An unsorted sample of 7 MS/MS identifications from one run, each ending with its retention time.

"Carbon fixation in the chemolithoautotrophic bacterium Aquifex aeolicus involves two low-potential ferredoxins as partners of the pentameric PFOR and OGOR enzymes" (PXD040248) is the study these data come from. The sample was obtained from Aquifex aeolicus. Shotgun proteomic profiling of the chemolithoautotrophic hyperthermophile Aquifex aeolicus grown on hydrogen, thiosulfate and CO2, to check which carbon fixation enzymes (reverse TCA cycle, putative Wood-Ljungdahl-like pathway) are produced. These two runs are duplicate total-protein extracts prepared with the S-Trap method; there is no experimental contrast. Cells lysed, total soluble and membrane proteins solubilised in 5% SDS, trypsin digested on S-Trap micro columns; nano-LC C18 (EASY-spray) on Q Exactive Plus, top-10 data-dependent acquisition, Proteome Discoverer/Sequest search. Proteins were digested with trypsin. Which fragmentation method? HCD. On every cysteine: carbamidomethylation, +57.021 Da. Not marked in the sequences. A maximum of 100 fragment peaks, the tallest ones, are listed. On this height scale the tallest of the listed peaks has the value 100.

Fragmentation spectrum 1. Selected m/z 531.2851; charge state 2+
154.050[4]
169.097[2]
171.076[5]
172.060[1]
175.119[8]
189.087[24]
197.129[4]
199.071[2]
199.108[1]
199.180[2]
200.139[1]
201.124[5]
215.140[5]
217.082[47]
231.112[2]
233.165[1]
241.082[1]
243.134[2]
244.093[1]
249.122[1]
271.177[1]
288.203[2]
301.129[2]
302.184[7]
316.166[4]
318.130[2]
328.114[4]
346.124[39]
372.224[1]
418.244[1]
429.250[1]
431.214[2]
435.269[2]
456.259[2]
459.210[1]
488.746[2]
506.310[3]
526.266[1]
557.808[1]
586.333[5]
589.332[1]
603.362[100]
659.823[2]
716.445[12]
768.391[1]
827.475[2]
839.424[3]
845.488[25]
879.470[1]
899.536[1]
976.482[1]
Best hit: SEEIPAFIR
Confidence: 0.99
Lower-ranked matches: n/a
Peak assignments: 169.10 [int(PA)], 175.12 [y1], 189.09 [a2], 199.07 [b2-H2O], 215.14 [int(EI-CO)], 217.08 [b2], 243.13 [int(EI)], 271.18 [y2-NH3], 288.20 [y2], 302.18 [y5^2+], 316.17 [int(PAF)], 318.13 [a3], 328.11 [b3-H2O], 346.12 [b3], 418.24 [y3-NH3], 429.25 [int(IPAF)], 431.21 [a4], 435.27 [y3], 459.21 [b4], 506.31 [y4], 586.33 [y5-NH3], 603.36 [y5], 716.45 [y6], 827.48 [y7-H2O], 845.49 [y7]
Apparently also in the isolation window: EFGGEVHAEISYTR (3+, m/z 532.25): 526.27 [y4], 768.39 [y6], 839.42 [y7], 976.48 [y8]
RT: 95.5 min

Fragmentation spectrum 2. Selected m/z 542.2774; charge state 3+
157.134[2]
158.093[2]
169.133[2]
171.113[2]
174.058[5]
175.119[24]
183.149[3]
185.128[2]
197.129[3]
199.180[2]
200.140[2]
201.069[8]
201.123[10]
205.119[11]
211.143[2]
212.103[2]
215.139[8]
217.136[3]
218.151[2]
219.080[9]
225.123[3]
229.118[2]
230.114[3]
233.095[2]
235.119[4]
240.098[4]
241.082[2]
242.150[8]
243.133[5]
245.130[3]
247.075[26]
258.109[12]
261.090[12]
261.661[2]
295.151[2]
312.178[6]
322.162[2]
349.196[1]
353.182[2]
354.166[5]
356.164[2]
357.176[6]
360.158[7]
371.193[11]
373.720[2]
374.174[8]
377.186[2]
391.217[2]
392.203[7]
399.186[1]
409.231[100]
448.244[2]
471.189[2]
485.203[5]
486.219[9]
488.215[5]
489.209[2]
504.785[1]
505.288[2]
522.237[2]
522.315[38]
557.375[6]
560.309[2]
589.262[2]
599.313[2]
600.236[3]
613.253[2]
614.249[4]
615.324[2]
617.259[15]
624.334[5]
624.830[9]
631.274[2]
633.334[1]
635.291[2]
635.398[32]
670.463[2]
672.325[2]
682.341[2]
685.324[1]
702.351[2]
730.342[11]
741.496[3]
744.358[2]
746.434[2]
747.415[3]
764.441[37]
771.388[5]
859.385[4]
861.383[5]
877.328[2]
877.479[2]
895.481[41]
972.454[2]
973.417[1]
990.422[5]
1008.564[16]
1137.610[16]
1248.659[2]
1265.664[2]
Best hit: MDIQEIMEILPHR
Confidence: 0.99
Lower-ranked matches: n/a
Peak assignments: 158.09 [y1-NH3], 175.12 [y1], 183.15 [int(LP-CO)], 201.12 [int(DI-CO)], 205.12 [y3^2+], 211.14 [int(LP)], 215.14 [int(EI-CO)], 217.14 [int(IM-CO)], 219.08 [a2], 225.12 [int(EI-H2O)], 229.12 [int(DI)], 230.11 [int(QE-CO)], 233.10 [int(ME-CO)], 235.12 [int(PH)], 240.10 [int(QE-H2O)], 242.15 [int(IQ)], 243.13 [int(EI)], 245.13 [int(IM)], 247.08 [b2], 258.11 [int(QE)], 261.09 [int(ME)], 261.66 [y4^2+], 295.15 [y2-NH3], 312.18 [y2], 353.18 [int(IQE-H2O)], 356.16 [int(EIM-H2O)], 357.18 [int(DIQ)], 360.16 [b3], 371.19 [int(IQE)], 373.72 [y6-H2O^2+], 374.17 [int(EIM)], 391.22 [y3-H2O], 392.20 [y3-NH3], 409.23 [y3], 448.24 [y7^2+], 471.19 [b4-NH3], 486.22 [int(DIQE)], 488.22 [b4], 504.79 [y8^2+], 505.29 [y4-NH3], 522.32 [y4], 589.26 [a5], 600.24 [b5-NH3], 617.26 [b5], 624.33 [y10-H2O^2+], 624.83 [y10-NH3^2+], 633.33 [y10^2+], 635.40 [y5], 702.35 [a6], 730.34 [b6], 746.43 [y6-H2O], 747.42 [y6-NH3], 764.44 [y6], 861.38 [b7], 895.48 [y7], 990.42 [b8], 1008.56 [y8], 1137.61 [y9], 1265.66 [y10]
RT: 137.9 min

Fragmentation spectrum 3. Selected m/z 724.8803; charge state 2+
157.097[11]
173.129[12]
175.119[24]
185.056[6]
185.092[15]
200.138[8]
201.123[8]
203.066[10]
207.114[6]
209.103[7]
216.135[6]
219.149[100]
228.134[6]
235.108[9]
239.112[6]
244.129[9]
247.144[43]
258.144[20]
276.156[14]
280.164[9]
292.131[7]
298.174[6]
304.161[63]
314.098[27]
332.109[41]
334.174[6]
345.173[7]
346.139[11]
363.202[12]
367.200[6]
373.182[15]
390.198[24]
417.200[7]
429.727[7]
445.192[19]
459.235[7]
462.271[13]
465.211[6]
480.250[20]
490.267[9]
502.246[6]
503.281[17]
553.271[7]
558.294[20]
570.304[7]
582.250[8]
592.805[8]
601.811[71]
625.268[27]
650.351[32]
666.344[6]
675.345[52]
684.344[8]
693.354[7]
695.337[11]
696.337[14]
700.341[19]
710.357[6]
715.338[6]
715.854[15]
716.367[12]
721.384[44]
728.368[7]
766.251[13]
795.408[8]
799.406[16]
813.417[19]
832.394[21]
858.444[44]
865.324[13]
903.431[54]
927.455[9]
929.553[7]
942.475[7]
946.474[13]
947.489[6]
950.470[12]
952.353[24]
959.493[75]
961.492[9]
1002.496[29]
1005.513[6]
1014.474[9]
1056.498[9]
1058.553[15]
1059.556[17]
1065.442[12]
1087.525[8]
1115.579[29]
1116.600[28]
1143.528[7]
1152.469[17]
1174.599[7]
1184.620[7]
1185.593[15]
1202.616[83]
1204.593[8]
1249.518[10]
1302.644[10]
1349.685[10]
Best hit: VFSGVTHAFLNEK
Confidence: 0.99
Lower-ranked matches: n/a
Peak assignments: 157.10 [int(GV)], 173.13 [int(VT-CO)], 200.14 [int(LN-CO)], 201.12 [int(VT)], 207.11 [int(FS-CO)], 209.10 [int(HA)], 219.15 [a2], 228.13 [int(LN)], 235.11 [int(FS)], 239.11 [int(TH)], 244.13 [int(SGV)], 247.14 [b2], 258.14 [y2-H2O], 276.16 [y2], 292.13 [int(FSG)], 334.17 [b3], 345.17 [int(SGVT)], 373.18 [b4-H2O], 390.20 [y3], 429.73 [y7^2+], 462.27 [a5], 480.25 [y8^2+], 490.27 [b5], 503.28 [y4], 558.29 [y10^2+], 592.81 [y11-H2O^2+], 601.81 [y11^2+], 650.35 [y5], 666.34 [y12-H2O^2+], 675.35 [y12^2+], 710.36 [b7-H2O], 716.37 [precursor-NH3^2+], 721.38 [y6], 728.37 [b7], 799.41 [b8], 858.44 [y7], 942.48 [y8-NH3], 946.47 [b9], 959.49 [y8], 1058.55 [y9], 1059.56 [b10], 1115.58 [y10], 1185.59 [y11-NH3], 1202.62 [y11], 1302.64 [b12], 1349.69 [y12]
Apparently also in the isolation window: DSELVAHLYDER (2+, m/z 723.85): 175.12 [y1], 203.07 [b2], 304.16 [y2], 332.11 [b3], 445.19 [b4], 582.25 [y4], 695.34 [y5], 832.39 [y6], 903.43 [y7], 1002.50 [y8], 1143.53 [b10]
RT: 91.0 min

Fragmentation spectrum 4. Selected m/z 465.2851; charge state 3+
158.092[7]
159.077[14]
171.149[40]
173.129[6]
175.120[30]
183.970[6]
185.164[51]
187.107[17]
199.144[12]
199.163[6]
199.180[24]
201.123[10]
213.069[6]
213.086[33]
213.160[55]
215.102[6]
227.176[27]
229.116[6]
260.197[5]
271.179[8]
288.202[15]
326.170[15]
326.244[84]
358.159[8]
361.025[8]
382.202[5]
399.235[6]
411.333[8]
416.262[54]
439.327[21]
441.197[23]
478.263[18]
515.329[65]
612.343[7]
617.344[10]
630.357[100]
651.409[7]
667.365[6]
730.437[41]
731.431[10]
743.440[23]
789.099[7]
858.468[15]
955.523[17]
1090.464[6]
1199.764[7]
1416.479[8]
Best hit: VILLPDIDVQLR
Confidence: 0.99
Lower-ranked matches: n/a
Peak assignments: 158.09 [y1-NH3], 175.12 [y1], 185.16 [a2], 187.11 [int(DV-CO)], 199.18 [int(IL-CO)], 201.12 [int(DI-CO)], 213.09 [int(PD)], 213.16 [b2], 215.10 [int(DV)], 227.18 [int(IL)], 229.12 [int(DI)], 271.18 [y2-NH3], 288.20 [y2], 326.17 [int(LPD)], 326.24 [b3], 399.24 [y3-NH3], 411.33 [a4], 416.26 [y3], 439.33 [b4], 441.20 [int(PDID)], 478.26 [y8^2+], 515.33 [y4], 612.34 [y5-H2O], 630.36 [y5], 651.41 [b6], 743.44 [y6], 858.47 [y7], 955.52 [y8]
RT: 135.6 min

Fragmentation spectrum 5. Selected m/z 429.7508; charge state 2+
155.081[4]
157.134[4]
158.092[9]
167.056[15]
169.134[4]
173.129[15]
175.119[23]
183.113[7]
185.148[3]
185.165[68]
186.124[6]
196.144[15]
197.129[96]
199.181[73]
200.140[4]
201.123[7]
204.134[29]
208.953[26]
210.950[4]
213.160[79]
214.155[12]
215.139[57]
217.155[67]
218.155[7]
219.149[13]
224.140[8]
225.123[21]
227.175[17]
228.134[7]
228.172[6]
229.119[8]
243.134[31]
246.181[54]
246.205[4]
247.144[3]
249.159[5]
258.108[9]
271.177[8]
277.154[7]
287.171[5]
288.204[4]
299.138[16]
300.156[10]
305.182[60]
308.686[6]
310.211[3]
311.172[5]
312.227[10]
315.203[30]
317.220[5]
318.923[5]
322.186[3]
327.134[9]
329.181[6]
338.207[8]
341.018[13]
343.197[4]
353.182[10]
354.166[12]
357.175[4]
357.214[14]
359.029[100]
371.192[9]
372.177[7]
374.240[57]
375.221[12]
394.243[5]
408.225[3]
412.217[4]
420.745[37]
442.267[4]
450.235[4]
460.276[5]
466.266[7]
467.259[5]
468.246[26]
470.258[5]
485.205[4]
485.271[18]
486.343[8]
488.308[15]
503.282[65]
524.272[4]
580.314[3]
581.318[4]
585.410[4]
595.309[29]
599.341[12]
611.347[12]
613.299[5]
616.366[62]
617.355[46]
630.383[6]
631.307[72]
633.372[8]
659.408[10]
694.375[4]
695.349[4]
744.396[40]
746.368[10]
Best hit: ELLEGAVK
Confidence: 0.99
Lower-ranked matches: n/a
Peak assignments: 215.14 [a2], 225.12 [b2-H2O], 228.13 [int(GAV)], 228.17 [y2-H2O], 243.13 [b2], 246.18 [y2], 258.11 [int(EGA)], 300.16 [int(LEG)], 308.69 [y6^2+], 317.22 [y3], 338.21 [b3-H2O], 357.18 [int(EGAV)], 357.21 [y4-NH3], 371.19 [int(LEGA)], 374.24 [y4], 420.75 [precursor-H2O^2+], 485.27 [y5-H2O], 503.28 [y5], 524.27 [b5-H2O], 595.31 [b6-H2O], 599.34 [y6-NH3], 616.37 [y6], 694.38 [b7-H2O]
RT: 52.5 min

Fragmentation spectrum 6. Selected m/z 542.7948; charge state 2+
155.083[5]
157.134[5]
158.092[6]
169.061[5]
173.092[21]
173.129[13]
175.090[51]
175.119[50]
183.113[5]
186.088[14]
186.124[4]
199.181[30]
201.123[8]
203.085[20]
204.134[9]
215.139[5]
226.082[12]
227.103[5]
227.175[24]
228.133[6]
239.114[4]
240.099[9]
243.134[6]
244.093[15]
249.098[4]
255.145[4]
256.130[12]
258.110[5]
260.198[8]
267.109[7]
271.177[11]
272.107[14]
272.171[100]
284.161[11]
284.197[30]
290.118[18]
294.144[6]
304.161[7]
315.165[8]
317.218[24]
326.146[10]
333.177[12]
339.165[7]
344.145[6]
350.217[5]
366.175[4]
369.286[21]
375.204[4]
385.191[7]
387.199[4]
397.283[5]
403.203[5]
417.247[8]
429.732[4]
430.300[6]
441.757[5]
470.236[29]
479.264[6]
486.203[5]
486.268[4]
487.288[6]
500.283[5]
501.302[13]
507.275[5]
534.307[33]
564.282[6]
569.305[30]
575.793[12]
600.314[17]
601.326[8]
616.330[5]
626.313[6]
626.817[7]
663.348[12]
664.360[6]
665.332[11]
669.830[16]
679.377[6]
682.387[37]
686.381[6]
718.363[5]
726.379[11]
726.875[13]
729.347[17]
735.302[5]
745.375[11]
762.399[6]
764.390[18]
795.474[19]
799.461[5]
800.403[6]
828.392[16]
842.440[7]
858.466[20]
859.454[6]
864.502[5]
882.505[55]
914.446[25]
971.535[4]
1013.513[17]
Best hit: AMSLIVHEGK
Confidence: 0.99
Lower-ranked matches: n/a
Peak assignments: 175.09 [a2], 186.12 [y2-H2O], 203.09 [b2], 204.13 [y2], 272.11 [b3-H2O], 290.12 [b3], 315.17 [y3-H2O], 333.18 [y3], 350.22 [int(IVH)], 366.18 [int(VHE)], 375.20 [a4], 385.19 [b4-H2O], 403.20 [b4], 441.76 [y8^2+], 470.24 [y4], 479.26 [int(IVHE)], 507.28 [y9^2+], 569.31 [y5], 682.39 [y6], 795.47 [y7], 864.50 [y8-H2O], 882.51 [y8]
Apparently also in the isolation window: ENLENVDPR (2+, m/z 543.27): 175.12 [y1], 244.09 [b2], 272.17 [y2], 387.20 [y3], 486.27 [y4], 600.31 [y5], 842.44 [y7]
RT: 47.4 min

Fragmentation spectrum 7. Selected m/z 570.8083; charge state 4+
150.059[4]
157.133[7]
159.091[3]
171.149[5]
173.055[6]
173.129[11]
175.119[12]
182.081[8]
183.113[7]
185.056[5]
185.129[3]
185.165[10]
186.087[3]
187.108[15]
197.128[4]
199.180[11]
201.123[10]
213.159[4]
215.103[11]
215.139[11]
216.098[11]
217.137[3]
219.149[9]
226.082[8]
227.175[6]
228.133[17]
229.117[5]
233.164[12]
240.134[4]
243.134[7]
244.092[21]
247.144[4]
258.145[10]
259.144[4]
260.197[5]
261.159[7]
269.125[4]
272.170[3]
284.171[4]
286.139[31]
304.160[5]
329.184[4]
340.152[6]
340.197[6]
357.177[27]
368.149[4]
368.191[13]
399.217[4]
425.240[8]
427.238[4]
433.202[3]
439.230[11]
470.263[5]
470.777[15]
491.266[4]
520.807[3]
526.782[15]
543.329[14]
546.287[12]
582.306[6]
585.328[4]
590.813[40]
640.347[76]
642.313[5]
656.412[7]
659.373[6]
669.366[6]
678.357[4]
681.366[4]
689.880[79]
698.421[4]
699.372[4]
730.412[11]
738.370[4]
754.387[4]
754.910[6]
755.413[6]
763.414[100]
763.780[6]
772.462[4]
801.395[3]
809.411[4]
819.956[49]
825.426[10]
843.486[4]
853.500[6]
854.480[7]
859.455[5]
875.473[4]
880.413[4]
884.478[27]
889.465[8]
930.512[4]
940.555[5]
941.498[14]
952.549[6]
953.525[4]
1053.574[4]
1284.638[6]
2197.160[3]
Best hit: DGILNELFVVQARPETVHSR
Confidence: 0.99
Lower-ranked matches: n/a
Peak assignments: 173.06 [b2], 173.13 [int(TV-CO)], 175.12 [y1], 183.11 [int(TV-H2O)], 199.18 [int(IL-CO)], 201.12 [int(TV)], 215.14 [int(EL-CO)], 216.10 [int(NE-CO)], 219.15 [int(FV-CO)], 226.08 [int(NE-H2O)], 227.18 [int(IL)], 228.13 [int(LN)], 233.16 [int(LF-CO)], 243.13 [int(EL)], 244.09 [int(NE)], 247.14 [int(FV)], 258.15 [a3], 261.16 [int(LF)], 286.14 [b3], 357.18 [int(LNE)], 427.24 [y11^3+], 470.26 [int(ILNE)], 491.27 [y8^2+], 526.78 [y9^2+], 582.31 [y5-NH3], 590.81 [y10^2+], 640.35 [y11^2+], 642.31 [b6], 681.37 [y12-NH3^2+], 689.88 [y12^2+], 738.37 [b7-NH3], 754.91 [y13-NH3^2+], 755.41 [y13-NH3^2+ isotope], 763.41 [y13^2+], 819.96 [y14^2+], 825.43 [y7], 875.47 [y15-H2O^2+], 884.48 [y15^2+], 941.50 [b17^2+]
RT: 128.3 min